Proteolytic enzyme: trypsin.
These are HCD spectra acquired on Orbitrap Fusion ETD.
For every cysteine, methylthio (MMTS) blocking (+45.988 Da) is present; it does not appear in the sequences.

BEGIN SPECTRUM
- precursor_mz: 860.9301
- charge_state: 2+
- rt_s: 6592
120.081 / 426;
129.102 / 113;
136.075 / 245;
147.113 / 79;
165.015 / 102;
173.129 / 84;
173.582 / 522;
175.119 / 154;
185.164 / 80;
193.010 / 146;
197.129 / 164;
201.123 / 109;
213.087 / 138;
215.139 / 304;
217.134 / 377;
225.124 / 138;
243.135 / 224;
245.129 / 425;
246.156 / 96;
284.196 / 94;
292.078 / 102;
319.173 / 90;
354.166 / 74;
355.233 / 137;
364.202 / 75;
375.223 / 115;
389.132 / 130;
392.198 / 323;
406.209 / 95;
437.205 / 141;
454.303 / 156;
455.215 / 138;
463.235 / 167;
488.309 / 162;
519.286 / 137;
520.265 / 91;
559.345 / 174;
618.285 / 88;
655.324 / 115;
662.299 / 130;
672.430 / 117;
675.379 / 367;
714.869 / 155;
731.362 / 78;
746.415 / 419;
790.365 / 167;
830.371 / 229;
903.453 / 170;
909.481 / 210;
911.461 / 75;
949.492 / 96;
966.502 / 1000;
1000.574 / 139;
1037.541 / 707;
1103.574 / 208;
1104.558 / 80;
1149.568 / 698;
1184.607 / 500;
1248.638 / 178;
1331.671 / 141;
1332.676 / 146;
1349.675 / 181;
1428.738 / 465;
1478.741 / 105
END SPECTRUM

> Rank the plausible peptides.
ELETVCNDVLALLDK
Estimated confidence: confident, 99%
Not ruled out: none found

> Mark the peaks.
y1-18 129.102
y1 147.113
a2 215.139
b2-18 225.124
b2 243.135
internal VLA 284.196
b3-18 354.166
y3 375.223
b4-18 455.215
y4 488.309
y5 559.345
y6 672.430
y13-17^2 731.362
y9 1000.574
y10 1149.568
y11 1248.638
y12-18 1331.671
y12-17 1332.676
y12 1349.675
y13 1478.741

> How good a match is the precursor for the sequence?
The computed m/z is 860.9284; the error is therefore +1.9 ppm.

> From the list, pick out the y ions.
y1, y3, y4, y5, y6, y9, y10, y11, y12 and y13.

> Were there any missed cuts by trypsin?
None.

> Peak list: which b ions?
b2.